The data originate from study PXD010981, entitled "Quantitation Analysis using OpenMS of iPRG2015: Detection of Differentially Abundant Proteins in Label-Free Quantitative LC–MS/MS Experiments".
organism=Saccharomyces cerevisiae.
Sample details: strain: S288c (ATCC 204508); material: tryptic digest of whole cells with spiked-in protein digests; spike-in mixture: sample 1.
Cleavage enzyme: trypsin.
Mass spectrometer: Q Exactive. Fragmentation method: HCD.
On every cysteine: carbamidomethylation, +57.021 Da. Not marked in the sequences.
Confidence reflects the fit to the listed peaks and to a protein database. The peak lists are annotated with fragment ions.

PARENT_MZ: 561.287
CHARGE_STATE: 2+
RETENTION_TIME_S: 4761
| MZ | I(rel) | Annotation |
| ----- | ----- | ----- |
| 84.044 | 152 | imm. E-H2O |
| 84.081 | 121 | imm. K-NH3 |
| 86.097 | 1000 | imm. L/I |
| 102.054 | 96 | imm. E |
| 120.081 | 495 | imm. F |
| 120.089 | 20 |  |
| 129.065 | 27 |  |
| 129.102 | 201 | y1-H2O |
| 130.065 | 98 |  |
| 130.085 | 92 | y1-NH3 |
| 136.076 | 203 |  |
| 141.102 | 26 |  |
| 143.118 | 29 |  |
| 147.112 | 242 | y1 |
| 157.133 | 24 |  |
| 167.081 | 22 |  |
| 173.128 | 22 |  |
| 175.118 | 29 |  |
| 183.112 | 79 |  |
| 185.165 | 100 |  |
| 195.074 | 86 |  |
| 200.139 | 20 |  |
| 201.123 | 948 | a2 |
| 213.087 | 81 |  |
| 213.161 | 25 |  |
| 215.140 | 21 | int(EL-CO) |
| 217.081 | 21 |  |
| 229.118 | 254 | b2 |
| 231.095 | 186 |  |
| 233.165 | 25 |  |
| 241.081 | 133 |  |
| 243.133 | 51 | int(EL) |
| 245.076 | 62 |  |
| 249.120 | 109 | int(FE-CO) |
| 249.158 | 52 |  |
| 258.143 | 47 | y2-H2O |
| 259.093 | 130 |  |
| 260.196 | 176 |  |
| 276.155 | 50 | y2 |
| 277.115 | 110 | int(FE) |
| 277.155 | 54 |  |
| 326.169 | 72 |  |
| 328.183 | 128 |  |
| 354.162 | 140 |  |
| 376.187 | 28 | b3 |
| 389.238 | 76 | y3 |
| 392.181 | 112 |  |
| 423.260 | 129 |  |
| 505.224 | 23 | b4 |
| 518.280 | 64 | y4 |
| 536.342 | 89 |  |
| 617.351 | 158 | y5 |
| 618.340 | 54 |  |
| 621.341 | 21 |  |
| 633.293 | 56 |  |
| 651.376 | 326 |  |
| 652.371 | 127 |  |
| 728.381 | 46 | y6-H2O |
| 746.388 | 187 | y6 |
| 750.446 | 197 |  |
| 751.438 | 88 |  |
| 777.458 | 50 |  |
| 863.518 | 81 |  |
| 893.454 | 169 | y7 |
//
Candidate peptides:
#1 DLFEVELEK, 99%
Modified residues: none
Elemental formula: C51H80N10O18
Backbone bonds with an ion: 7 of 8
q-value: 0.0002
Species: Saccharomyces cerevisiae
Order taken from the database: D1-L2